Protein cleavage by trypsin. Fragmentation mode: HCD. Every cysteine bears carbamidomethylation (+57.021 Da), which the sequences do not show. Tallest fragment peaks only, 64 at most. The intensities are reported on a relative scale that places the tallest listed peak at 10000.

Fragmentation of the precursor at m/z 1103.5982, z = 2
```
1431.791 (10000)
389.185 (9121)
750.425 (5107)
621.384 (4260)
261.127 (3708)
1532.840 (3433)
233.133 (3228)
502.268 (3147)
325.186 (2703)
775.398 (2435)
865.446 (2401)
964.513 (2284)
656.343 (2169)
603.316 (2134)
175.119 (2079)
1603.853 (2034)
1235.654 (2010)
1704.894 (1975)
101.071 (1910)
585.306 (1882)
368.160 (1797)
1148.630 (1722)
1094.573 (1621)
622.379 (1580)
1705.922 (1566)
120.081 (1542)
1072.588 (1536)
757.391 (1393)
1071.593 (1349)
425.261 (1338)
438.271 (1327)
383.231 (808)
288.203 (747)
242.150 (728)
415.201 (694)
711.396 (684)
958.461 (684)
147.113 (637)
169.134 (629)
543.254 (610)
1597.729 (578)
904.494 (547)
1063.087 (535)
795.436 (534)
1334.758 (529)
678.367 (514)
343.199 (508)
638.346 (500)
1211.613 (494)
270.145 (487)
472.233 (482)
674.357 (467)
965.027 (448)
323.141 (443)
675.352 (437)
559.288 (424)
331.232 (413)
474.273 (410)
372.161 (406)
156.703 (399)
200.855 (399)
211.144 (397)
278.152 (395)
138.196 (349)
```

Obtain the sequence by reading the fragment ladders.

Converting the precursor at m/z 1103.5982 (2+) to neutral mass gives 2205.182 Da.

y series, read from the C-terminus, starting from water plus a proton (19.018):
y1 175.119: +156.101 = R
y2 288.203: +113.084 = L/I
y3 425.261: +137.058 = H
y5 621.384: +196.123 = a gap that could be P + V
y6 750.425: +129.041 = E
y7 865.446: +115.021 = D
y8 964.513: +99.067 = V
y10 1148.630: +184.117 = a gap that could be A + L/I
y11 1235.654: +87.024 = S
y13 1431.791: +196.137 = a gap that could be P + V
y14 1532.840: +101.049 = T
Taking the last y ion from MH+ leaves 673.35 = an unresolved gap

Here is the b series, read from the N-terminus and starting from a proton (1.007):
b2 261.127: +260.120 = a gap that could be L/I + M(+15.99), or P + Y
b3 389.185: +128.058 = Q
b4 502.268: +113.083 = L/I
b5 603.316: +101.048 = T
b6 674.357: +71.041 = A
b7 775.398: +101.041 = T

These steps get as far as <260.120>QLTAT<196.137>S<184.117>VDE<196.123>HLR, leaving the gaps open. L = Leu or Ile.

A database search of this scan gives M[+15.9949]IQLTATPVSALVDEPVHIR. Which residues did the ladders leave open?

The gap of 260.120 is M[+15.9949]I, calculated 260.119.
The gap of 196.137 is PV, calculated 196.121.
The gap of 184.117 is AL, calculated 184.121.
The gap of 196.123 is PV, calculated 196.121.
The peptide's calculated mass is 2205.183 Da.

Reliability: 0.99
Assignments: [(175.119, "y1"), (288.203, "y2"), (425.261, "y3"), (621.384, "y5"), (750.425, "y6"), (865.446, "y7"), (964.513, "y8"), (1148.630, "y10"), (1235.654, "y11"), (1334.758, "y12"), (1431.791, "y13"), (1532.840, "y14"), (1603.853, "y15"), (261.127, "b2"), (389.185, "b3"), (502.268, "b4"), (603.316, "b5"), (674.357, "b6"), (775.398, "b7"), (965.027, "y18-NH3^2"), (325.186, "b3-CH4SO"), (372.161, "b3-NH3"), (438.271, "b4-CH4SO"), (585.306, "b5-H2O"), (656.343, "b6-H2O"), (757.391, "b7-H2O"), (233.133, "a2"), (474.273, "a4"), (1071.593, "prec-CH4SO^2"), (242.150, "internal-IQ"), (270.145, "internal-ATP"), (343.199, "internal-QLT"), (101.071, "imm. Q")]